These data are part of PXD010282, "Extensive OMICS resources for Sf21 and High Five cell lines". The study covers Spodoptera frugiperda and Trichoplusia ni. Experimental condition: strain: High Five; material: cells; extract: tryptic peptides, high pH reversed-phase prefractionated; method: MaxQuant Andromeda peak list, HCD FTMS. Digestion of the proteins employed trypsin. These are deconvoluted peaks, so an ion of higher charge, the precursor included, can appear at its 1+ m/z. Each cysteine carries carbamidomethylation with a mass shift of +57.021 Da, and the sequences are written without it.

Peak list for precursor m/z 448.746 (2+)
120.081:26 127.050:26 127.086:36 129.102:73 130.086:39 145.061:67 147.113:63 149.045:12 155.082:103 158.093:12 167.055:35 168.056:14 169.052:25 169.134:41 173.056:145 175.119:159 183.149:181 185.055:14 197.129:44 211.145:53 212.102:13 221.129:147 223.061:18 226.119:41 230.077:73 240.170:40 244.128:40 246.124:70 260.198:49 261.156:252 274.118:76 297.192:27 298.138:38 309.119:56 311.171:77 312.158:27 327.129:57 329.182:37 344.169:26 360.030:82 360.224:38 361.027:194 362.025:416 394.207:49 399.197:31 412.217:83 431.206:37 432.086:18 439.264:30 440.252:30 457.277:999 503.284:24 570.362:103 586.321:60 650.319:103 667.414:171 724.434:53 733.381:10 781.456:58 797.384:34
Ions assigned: y1 +K (147.113) | y2 +N (261.156) | y3 +V (360.224) | y4 +P (457.277) | y5 +I (570.362) | y6 +P (667.414) | y7 +G (724.434) | y8 +G (781.456) | b2 +N[Deamidated]G (173.056) | b3 +G (230.077) | b4 +P (327.129) | y1-H2O (129.102) | y1-NH3 (130.086) | y2-NH3 (244.128) | y4-H2O (439.264) | y4-NH3 (440.252) | b4-H2O (309.119) | a2 (145.061) | int GP-CO (127.086) | int GP (155.082) | int PV-CO (169.134) | int PI-CO (183.149) | int PV (197.129) | int PI (211.145) | int GGP (212.102) | int PVN (311.171)
Best candidate: N[Deamidated]GGPIPVNK, very high, 99%
Calculated monoisotopic mass: 895.4763 Da; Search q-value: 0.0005; From protein: Heparan-alpha-glucosaminide N-acetyltransferase-like (LOC113494320, A0A7E5VJE3); Location: 467-475; Species: Trichoplusia ni; Order not fixed by the main ion series: none